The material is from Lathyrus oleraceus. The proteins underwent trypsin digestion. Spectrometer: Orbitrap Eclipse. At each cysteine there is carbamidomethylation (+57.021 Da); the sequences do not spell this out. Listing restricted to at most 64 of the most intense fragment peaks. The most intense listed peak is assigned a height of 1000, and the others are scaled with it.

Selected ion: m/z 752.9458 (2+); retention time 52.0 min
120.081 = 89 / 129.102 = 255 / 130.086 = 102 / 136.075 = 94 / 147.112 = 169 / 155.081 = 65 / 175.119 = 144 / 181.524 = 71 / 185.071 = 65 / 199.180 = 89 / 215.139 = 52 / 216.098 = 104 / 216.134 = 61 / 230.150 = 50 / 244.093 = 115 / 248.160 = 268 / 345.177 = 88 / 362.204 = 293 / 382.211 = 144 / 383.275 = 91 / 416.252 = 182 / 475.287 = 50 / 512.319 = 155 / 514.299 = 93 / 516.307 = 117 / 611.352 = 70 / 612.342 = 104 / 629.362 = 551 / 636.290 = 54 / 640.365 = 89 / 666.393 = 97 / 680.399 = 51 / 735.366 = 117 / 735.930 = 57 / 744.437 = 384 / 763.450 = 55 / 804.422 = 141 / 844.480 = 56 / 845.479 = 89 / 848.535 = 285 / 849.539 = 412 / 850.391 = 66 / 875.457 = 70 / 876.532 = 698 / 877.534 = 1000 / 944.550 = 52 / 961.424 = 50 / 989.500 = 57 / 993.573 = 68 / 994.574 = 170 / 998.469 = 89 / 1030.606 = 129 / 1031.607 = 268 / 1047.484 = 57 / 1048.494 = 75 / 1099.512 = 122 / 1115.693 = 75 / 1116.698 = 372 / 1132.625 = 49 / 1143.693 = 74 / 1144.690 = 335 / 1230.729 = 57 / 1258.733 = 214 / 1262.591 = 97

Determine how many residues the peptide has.
A total of 14 residues.

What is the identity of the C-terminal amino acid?
Lysine (K).

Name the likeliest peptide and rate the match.
IIREPGPLPGINTK
Match confidence: very high

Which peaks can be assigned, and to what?
y1-18 at 129.10, y1-17 at 130.09, y1 at 147.11, a2 at 199.18, y2-18 at 230.15, y2 at 248.16, y3-17 at 345.18, y3 at 362.20, int PGIN at 382.21, b3 at 383.28, y4 at 475.29, b4 at 512.32, y5-18 at 514.30, y6-18 at 611.35, y6 at 629.36, b6 at 666.39, precursor-17^2 at 744.44, b7 at 763.45, a8 at 848.54, b8 at 876.53, y10 at 993.57, b10 at 1030.61, a11 at 1115.69, b11 at 1143.69

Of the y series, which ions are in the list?
y1, y2, y3, y4, y6 and y10.

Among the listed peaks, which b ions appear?
b3, b4, b6, b7, b8, b10 and b11.

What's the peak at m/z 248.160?
At m/z 248.160: y2, corresponding to the last 2 residues (TK), charge 1+.